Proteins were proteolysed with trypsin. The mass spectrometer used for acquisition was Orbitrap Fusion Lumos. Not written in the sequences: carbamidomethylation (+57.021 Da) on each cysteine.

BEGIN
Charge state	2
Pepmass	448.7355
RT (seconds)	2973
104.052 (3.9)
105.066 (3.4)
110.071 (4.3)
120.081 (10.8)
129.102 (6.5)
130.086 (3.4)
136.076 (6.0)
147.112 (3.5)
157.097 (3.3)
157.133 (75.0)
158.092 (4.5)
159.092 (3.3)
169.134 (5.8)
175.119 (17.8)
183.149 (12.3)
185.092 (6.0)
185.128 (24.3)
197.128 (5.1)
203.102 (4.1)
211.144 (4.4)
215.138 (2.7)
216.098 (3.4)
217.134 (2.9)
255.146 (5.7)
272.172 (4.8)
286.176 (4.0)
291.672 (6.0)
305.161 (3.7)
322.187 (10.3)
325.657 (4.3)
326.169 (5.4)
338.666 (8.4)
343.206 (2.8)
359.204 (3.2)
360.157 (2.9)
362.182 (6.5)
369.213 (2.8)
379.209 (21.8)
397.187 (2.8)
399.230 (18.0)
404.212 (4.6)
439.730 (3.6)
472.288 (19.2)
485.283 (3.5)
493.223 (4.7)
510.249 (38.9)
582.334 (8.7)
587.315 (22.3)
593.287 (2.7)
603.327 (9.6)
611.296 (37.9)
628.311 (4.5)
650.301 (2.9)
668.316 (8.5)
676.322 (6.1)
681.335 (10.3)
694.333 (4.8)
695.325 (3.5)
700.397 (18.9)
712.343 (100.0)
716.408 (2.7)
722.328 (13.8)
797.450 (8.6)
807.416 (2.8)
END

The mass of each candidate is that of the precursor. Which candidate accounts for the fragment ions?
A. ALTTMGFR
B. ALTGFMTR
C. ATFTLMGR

A, namely ALTTMGFR.

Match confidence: 99%
Fragment assignments:
imm M: 104.052
imm F: 120.081
a2: 157.133
y1-17: 158.092
y1: 175.119
TT-18 internal: 185.092
b2: 185.128
TT internal: 203.102
LT internal: 215.138
b3: 286.176
y2-17: 305.161
y2: 322.187
y3-17: 362.182
b4-18: 369.213
y3: 379.209
y7-18(2+): 404.212
precursor-18(2+): 439.730
y4-17: 493.223
y4: 510.249
y5-18: 593.287
y5: 611.296
y6-18: 694.333
y6-17: 695.325
y6: 712.343
y7-18: 807.416
Probably co-isolated: VPLDLSPR, 2+, precursor 448.76. Ions: b2 197.128, y2 272.172, y3 359.204, y4 472.288, y5 587.315, y6 700.397, y7 797.450